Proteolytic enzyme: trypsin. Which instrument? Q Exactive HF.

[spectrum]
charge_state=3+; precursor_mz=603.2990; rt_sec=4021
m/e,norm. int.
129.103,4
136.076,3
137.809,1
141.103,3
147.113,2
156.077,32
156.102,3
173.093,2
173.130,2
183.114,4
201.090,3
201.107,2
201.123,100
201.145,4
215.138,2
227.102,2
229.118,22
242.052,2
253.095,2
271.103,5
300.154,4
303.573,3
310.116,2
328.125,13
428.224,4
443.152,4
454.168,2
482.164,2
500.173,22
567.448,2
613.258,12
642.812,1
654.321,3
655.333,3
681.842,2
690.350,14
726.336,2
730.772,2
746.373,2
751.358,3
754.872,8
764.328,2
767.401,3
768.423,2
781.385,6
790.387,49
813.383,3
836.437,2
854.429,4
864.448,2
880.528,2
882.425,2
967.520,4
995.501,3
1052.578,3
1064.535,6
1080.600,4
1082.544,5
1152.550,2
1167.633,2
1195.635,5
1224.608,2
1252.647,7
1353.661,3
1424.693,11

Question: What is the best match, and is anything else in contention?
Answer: DIAEARPELSLLGDGDH - near certain

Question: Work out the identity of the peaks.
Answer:
201.123	a2
790.387	y15^2
156.077	y1
229.118	b2
500.173	y5
690.350	y13^2
328.125	y3
613.258	y6
754.872	y14^2
1064.535	b10-H2O
781.385	y15-H2O^2
1195.635	b11
1082.544	b10
271.103	y2
428.224	internal-AEAR
300.154	b3
443.152	y4
813.383	y8
726.336	y7
482.164	y5-H2O
1167.633	a11
1152.550	y11
253.095	y2-H2O
681.842	y13-NH3^2
227.102	internal-PE
310.116	y3-H2O
882.425	b8

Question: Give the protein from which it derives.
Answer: Isoamyl acetate-hydrolyzing esterase 1 homolog (IAH1, Q3SZ16), residues 233 to 249.

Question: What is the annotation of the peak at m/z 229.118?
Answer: Peak at m/z 229.118, assigned b2: the first 2 residues (DI), charge 1+.

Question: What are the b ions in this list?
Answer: b2, b3, b8, b10 and b11.